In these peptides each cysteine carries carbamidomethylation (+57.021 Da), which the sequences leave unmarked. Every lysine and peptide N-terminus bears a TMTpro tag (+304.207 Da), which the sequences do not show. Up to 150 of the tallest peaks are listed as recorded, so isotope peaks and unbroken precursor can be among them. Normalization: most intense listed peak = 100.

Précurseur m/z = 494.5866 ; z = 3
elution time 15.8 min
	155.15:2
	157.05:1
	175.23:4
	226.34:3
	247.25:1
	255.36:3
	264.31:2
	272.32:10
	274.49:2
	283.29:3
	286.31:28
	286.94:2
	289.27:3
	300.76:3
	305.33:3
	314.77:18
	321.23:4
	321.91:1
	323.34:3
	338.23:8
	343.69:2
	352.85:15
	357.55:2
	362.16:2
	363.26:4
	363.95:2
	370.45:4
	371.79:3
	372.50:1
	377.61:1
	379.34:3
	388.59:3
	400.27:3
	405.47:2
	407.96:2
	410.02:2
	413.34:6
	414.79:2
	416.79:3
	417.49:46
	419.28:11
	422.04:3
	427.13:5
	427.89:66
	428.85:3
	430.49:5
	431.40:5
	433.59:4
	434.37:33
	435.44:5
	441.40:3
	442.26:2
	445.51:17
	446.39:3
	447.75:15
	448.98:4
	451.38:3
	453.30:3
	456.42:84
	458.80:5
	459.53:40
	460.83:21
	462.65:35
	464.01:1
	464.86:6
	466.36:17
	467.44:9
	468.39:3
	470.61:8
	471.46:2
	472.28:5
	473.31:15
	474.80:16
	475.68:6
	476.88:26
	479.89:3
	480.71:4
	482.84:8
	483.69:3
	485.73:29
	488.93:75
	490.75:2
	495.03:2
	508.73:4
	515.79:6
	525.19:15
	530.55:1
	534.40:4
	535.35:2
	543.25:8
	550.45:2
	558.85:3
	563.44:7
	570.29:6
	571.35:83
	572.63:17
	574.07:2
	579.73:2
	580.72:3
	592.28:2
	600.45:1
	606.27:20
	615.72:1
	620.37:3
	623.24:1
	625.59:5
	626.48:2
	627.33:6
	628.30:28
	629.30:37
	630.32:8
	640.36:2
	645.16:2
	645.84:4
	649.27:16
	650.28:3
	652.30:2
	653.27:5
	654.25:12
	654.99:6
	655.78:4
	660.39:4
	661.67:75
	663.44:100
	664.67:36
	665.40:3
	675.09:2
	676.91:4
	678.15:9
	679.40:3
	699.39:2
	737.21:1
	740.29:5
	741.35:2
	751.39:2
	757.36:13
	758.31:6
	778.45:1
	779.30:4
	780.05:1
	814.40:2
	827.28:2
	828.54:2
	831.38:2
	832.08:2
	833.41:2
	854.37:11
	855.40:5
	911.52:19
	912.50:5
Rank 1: EHGPQYQYR
Estimated confidence: 0.99
Mods: only the fixed ones | Chemical formula: C60[13C]7H97N17[15N]2O19 | Precursor error: -0.3 ppm | Matched intensity: 40% | Protein: Signal-induced proliferation-associated 1-like protein 3 (SIPA1L3, O60292) | Neutral mass: 1480.738 Da
Peak annotations: y1+ at 175.23; b2++ at 286.31; b3++ at 314.77; y2+ at 338.23; y6++ at 427.89; b1+ at 434.37; b1+ 13C at 435.44; y7++ at 456.42; y3+ at 466.36; prec-H2O+++ at 488.93; y8++ at 525.19; a2+ at 543.25; b2+ at 571.35; b3+ at 628.30; y4+ at 629.30; y4+ 13C at 630.32; b8++ at 654.25; y5+ at 757.36; y5+ 13C at 758.31; y6+ at 854.37; y6+ 13C at 855.40; y7+ at 911.52; y7+ 13C at 912.50

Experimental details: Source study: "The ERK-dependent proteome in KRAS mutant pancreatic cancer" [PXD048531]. Sample origin: Homo sapiens. Recorded for this sample: material: cultured cells; health: pancreatic ductal adenocarcinoma (KRAS mutant); extract: total peptides (global proteome); multiplexed conditions: SCH772984 1 uM vs vehicle (DMSO), 1 h and 24 h; fraction: 8. Proteins were subjected to digestion with trypsin. Instrument: Orbitrap Fusion Lumos (fragmentation by CID). Fragments were measured at unit resolution, so match them within 0.5 m/z.